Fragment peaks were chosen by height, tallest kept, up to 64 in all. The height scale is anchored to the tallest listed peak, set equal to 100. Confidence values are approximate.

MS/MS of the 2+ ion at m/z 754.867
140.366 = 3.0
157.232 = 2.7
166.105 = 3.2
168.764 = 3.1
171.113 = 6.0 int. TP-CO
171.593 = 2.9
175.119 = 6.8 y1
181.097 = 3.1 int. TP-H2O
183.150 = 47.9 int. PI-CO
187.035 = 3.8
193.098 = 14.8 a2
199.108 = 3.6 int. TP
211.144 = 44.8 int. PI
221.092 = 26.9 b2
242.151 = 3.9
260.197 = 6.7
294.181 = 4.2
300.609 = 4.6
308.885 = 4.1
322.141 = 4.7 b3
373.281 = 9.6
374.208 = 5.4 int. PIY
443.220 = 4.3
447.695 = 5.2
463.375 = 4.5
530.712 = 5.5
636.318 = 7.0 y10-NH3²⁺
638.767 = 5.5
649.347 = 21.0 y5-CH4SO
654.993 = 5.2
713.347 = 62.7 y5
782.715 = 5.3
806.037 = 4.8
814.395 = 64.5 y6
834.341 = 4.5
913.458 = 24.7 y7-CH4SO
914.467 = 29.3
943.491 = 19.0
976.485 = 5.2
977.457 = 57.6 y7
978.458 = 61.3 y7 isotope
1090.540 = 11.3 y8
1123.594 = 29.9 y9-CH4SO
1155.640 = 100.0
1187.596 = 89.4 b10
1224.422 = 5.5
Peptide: GYTPIYTPFFM(ox)R - 0.99
Formula: C73H101N15O18S
Intensity explained: 70%
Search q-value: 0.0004
Source protein: Serine--tRNA ligase, cytoplasmic (Sars1, P26638)
Taxon: Mus musculus
Observed mass: 1507.719 Da
Order taken from the database: G1-Y2, P8-F10

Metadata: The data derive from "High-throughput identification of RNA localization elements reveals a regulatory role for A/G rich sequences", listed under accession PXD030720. Source organism: Mus musculus. Experimental condition: material: RNA pull-down eluate from differentiated neuronal cell lysate; extract: desthiobiotinylated RNA affinity purification. Peptides were produced with trypsin as the protease. Spectrometer: Q Exactive HF. Where isotope peaks gave a fragment's charge, it was converted to its singly charged m/z.